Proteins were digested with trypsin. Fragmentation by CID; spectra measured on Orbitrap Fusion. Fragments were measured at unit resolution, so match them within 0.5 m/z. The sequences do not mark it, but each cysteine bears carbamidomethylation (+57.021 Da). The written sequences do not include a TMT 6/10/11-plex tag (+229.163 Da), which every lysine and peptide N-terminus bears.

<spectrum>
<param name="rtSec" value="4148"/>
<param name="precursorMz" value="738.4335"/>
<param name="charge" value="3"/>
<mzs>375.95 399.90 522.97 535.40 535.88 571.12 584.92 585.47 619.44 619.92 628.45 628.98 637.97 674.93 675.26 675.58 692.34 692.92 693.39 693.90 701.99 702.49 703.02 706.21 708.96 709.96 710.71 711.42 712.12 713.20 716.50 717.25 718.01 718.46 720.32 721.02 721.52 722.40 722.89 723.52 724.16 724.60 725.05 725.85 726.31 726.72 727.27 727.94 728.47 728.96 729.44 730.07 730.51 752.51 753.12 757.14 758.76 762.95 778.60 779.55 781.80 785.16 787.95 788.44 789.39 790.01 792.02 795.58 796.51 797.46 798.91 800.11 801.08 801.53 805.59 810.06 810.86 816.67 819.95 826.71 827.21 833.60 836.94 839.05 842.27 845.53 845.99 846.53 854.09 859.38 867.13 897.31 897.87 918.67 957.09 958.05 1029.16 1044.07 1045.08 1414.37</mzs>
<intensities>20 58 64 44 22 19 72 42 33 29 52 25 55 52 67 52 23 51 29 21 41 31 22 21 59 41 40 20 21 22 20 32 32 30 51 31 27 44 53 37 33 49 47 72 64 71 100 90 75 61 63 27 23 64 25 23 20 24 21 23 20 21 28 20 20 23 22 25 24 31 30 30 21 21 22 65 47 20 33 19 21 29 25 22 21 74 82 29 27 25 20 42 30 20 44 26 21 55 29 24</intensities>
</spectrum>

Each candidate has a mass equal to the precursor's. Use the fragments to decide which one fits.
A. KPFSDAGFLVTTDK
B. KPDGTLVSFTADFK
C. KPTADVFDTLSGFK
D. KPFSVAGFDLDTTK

Which one? B, KPDGTLVSFTADFK. b and y ions matched: 6 for A, 16 for B, 6 for C and 4 for D.

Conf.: high, 99%
Peak assignments:
ion	m/z
b12++	845.99
b7++	584.92
y5	810.06
y2	522.97
b10++	752.51
y4	708.96
b3++	399.90
y7	1044.07
y3	637.97
y9++ or b8++	628.45
y6	957.09
b9++	701.99
y7 isotope	1045.08
y6 isotope	958.05
y11	1414.37
y5-H2O	792.02
y1	375.95
b11++	788.44